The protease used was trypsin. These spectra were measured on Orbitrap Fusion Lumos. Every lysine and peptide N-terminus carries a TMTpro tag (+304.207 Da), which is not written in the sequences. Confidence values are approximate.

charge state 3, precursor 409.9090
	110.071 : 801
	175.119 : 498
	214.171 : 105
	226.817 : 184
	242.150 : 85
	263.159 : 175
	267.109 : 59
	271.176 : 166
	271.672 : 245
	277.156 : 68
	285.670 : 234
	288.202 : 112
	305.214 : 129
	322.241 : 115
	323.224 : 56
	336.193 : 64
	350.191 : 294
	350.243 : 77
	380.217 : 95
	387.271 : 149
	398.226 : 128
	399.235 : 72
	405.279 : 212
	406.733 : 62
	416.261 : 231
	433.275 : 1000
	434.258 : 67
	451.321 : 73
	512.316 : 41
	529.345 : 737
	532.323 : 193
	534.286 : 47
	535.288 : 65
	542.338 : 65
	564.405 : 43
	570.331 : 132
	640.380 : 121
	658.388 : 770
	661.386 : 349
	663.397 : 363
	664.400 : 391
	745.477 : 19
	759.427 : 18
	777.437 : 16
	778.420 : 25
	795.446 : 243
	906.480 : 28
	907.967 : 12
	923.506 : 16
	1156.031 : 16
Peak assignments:
- y1+, 175.119
- y2+, 288.202
- y3+, 416.261
- y4+, 529.345
- y5+, 658.388
- y6+, 795.446
- y6++, 398.226
- b1+, 433.275
- b2+, 570.331
- b2++, 285.670
- b3++, 350.191
- b4++, 406.733
- y2-NH3+, 271.176
- y3-NH3+, 399.235
- y4-NH3+, 512.316
- y5-H2O+, 640.380
- y6-H2O+, 777.437
- y6-NH3+, 778.420
- b2-NH3++, 277.156
- a1+, 405.279
- a2+, 542.338
- int. LQ, 242.150
- int. HE, 267.109
- imm. H, 110.071
- intact tag, 305.214
Top hit: QHELQLR - 99%
Molecular formula: C47[13C]7H91N15[15N]2O15 | Cleavages seen: 6 of 6 | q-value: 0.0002 | Observed mass: 1226.705 Da | Order not shown by the fragments: none